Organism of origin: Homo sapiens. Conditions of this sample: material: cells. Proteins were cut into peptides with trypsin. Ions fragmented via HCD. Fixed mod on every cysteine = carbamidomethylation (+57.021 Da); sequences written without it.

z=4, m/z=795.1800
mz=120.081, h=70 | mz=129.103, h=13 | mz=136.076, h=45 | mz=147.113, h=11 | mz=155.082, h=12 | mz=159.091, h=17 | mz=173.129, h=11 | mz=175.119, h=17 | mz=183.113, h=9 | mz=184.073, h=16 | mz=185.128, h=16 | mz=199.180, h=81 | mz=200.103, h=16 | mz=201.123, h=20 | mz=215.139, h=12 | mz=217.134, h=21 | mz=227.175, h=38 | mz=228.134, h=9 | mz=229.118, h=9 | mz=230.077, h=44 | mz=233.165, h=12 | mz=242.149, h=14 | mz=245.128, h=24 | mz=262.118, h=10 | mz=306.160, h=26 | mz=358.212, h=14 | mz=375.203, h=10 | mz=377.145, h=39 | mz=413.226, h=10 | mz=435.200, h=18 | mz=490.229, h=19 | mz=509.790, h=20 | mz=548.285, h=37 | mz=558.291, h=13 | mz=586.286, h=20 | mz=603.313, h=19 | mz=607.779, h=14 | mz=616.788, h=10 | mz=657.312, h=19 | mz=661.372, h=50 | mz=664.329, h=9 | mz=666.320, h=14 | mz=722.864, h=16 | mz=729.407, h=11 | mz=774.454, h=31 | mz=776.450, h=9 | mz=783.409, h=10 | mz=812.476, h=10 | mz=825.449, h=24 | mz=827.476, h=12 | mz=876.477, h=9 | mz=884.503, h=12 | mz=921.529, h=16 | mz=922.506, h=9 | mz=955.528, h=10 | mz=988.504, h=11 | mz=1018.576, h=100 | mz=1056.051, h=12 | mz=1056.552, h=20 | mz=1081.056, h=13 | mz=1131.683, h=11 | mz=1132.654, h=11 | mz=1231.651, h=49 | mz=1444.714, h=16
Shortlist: {"LLDNFIPGWLNHGMHTTVLPFILIEMR": 0.90}
Mods: none
Formula: C149H229N37O36S2
Matched intensity: 66%
Residues whose order the peaks leave open: D3-F5, P7-W9, L10-L19
Explained peaks:
- 175.119: y1 +R
- 306.160: y2 +M
- 435.200: y3 +E
- 548.285: y4 +I
- 661.372: y5 +L
- 774.454: y6 +I
- 921.529: y7 +F
- 1018.576: y8 +P
- 509.790: y8²⁺
- 1231.651: y21²⁺
- 227.175: b2 +LL
- 603.313: b5 +DNF
- 1056.552: b9
- 586.286: b5-NH3
- 199.180: a2
- 155.082: internal PG
- 173.129: internal TV-CO
- 183.113: internal TV-H2O
- 201.123: internal TV
- 217.134: internal PF-CO
- 228.134: internal LN
- 229.118: internal LD
- 230.077: internal DN
- 245.128: internal PF
- 262.118: internal NF
- 358.212: internal FIP
- 375.203: internal NFI
- 377.145: internal DNF
- 490.229: internal LDNF
- 120.081: imm. F
- 159.091: imm. W